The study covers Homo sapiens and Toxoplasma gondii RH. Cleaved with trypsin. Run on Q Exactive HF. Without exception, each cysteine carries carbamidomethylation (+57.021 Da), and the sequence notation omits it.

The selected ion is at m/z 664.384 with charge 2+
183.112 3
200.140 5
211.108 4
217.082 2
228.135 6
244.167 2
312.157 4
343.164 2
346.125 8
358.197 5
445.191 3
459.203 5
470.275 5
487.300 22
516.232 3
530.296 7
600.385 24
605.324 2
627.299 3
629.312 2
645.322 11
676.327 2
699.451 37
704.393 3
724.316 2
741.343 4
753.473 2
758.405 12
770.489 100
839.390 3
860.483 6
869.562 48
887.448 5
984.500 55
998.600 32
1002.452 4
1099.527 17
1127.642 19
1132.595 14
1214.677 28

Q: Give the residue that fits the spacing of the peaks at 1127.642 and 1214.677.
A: Measured gap 87.035 versus residue mass 87.032: a match to serine (S).

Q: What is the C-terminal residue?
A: Arginine (R).

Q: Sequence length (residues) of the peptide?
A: Residues: 12.

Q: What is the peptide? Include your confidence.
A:
- ISEEVAVIPSKR - 99%

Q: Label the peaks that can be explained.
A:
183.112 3 b2-H2O+
200.140 5 unassigned
211.108 4 unassigned
217.082 2 int(SE)
228.135 6 unassigned
244.167 2 unassigned
312.157 4 b3-H2O+
343.164 2 unassigned
346.125 8 int(SEE)
358.197 5 unassigned
445.191 3 int(SEEV)
459.203 5 unassigned
470.275 5 y4-NH3+
487.300 22 y4+
516.232 3 unassigned
530.296 7 unassigned
600.385 24 y5+
605.324 2 unassigned
627.299 3 unassigned
629.312 2 b6+
645.322 11 unassigned
676.327 2 unassigned
699.451 37 y6+
704.393 3 unassigned
724.316 2 unassigned
741.343 4 unassigned
753.473 2 unassigned
758.405 12 unassigned
770.489 100 y7+
839.390 3 unassigned
860.483 6 unassigned
869.562 48 y8+
887.448 5 unassigned
984.500 55 unassigned
998.600 32 y9+
1002.452 4 unassigned
1099.527 17 unassigned
1127.642 19 y10+
1132.595 14 unassigned
1214.677 28 y11+
Probable second peptide in the scan: NLDPEIDATNPK (2+, m/z 663.83): 228.135: b2+, 244.167: y2+, 343.164: b3+, 530.296: y5+, 645.322: y6+, 758.405: y7+, 887.448: y8+, 984.500: y9+, 1099.527: y10+